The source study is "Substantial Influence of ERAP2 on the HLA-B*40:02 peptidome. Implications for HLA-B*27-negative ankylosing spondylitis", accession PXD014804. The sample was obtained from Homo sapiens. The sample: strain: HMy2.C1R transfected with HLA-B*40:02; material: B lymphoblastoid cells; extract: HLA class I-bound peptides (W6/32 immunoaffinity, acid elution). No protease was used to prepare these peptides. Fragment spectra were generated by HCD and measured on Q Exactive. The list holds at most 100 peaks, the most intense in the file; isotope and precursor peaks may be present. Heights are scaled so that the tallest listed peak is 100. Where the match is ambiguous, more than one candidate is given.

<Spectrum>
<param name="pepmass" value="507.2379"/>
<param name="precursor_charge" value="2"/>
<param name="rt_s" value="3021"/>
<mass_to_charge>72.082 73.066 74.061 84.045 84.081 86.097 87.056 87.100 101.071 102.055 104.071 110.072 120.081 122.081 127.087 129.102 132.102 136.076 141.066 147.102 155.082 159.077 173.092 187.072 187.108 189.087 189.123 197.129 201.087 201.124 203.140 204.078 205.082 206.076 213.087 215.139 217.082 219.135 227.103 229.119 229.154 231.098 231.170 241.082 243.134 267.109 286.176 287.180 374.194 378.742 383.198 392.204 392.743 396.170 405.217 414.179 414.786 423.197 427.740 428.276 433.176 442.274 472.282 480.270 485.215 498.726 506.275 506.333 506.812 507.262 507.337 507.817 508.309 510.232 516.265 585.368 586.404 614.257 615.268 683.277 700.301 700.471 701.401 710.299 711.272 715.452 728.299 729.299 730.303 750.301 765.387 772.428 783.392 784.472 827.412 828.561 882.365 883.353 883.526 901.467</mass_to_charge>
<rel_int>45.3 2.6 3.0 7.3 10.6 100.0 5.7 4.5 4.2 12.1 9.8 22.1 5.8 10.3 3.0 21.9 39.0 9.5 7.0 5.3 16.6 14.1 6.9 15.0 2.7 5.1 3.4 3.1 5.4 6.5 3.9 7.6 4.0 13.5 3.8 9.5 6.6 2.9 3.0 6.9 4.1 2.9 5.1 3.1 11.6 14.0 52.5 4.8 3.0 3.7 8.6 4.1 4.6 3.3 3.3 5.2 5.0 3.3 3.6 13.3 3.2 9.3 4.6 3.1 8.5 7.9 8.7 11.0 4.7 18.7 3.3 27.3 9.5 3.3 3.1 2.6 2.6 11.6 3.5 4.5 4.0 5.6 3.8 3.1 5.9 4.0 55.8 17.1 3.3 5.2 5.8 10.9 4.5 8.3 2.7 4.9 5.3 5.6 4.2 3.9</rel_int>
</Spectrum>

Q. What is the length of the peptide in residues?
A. The peptide is 9 residues long.

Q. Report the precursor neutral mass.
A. The calculation (m/z − 1.00728) × 2 returns 1012.461 Da.

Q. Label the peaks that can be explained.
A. 132.10 y1, 189.12 y2, 286.18 y3, 267.11 b2, 414.18 b3, 485.22 b4, 614.26 b5, 728.30 b6, 396.17 b3-H2O, 711.27 b6-NH3, 433.18 b8-NH3++, 700.30 a6, 498.73 prec-NH3++, 127.09 int PG-CO, 155.08 int PG, 173.09 int AE-CO, 201.09 int AE, 84.05 E-H2O immonium, 86.10 L/I immonium, 87.06 N immonium, 102.06 E immonium, 110.07 H immonium, 120.08 F immonium, 87.10 L/I immonium iso1, 287.18 y3 iso1, 729.30 b6 iso1, 730.30 b6 iso2

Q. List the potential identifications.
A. HEFAENPGL, 99%

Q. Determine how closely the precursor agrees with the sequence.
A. By calculation the m/z is 507.2380, which means an error of -0.2 ppm.

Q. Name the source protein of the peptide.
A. Phosphatidate phosphatase LPIN2 (LPIN2, Q92539), residues 496 to 504.